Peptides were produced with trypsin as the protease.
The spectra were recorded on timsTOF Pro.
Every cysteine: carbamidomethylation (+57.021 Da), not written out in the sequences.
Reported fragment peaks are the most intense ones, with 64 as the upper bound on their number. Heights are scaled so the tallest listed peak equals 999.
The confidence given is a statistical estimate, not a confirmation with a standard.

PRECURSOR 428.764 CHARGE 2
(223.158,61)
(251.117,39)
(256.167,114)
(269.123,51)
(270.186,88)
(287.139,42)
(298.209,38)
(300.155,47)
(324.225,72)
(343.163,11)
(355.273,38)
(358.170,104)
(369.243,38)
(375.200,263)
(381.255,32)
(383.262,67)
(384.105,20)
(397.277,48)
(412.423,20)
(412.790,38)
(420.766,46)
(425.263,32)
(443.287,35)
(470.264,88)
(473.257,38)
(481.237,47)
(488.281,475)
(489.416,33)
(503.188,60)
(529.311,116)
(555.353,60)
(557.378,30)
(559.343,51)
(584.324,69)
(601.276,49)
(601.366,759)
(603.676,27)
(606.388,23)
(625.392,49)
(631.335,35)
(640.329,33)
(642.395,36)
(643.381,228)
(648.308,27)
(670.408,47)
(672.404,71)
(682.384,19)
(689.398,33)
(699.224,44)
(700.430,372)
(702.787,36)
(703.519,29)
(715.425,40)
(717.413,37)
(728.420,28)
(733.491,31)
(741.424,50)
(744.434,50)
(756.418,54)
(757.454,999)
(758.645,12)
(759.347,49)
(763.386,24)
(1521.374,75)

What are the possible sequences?
#1 VGVLIAER (confidence 0.99)

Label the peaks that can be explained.
256.167 (b3); 287.139 (y2-NH3); 298.209 (int(LIA)); 358.170 (y3-NH3); 369.243 (b4); 375.200 (y3); 383.262 (int(GVLI)); 397.277 (int(VLIA)); 470.264 (y4-H2O); 488.281 (y4); 601.366 (y5); 700.430 (y6); 757.454 (y7)